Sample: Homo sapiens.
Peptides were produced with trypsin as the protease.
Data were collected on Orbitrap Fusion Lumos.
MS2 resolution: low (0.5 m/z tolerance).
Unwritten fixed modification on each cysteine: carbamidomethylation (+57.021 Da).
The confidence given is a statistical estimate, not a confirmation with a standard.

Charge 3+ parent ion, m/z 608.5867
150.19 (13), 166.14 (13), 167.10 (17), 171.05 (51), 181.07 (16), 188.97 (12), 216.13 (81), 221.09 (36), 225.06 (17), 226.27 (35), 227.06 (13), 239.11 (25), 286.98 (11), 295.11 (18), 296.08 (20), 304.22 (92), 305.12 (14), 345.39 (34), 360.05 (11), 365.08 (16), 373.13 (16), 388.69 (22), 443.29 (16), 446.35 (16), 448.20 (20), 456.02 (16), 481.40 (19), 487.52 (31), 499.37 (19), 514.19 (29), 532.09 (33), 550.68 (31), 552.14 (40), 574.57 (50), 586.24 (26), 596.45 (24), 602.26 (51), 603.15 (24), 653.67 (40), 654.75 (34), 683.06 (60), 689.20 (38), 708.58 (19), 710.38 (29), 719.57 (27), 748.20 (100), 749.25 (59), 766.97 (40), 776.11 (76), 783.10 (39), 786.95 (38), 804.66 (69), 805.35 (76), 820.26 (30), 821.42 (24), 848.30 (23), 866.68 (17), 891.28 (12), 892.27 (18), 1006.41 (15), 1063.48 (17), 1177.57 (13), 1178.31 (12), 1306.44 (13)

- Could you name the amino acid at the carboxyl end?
  R, arginine.

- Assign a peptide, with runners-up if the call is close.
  {"SQNGMENGDAGSEKDER": "99%"}

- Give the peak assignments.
  b2: 216.13
y2: 304.22
y8^2: 446.35
y10^2: 532.09
b12^2: 574.57
y12^2: 653.67
y13-H2O^2: 710.38
y13^2: 719.57
y14^2: 748.20
y15^2: 804.66
y7: 820.26
y8: 891.28
y9: 1006.41
y10: 1063.48
y11: 1177.57
y12: 1306.44

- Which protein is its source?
  Chromodomain Y-like protein 2 (CDYL2, Q8N8U2), residues 152 to 168.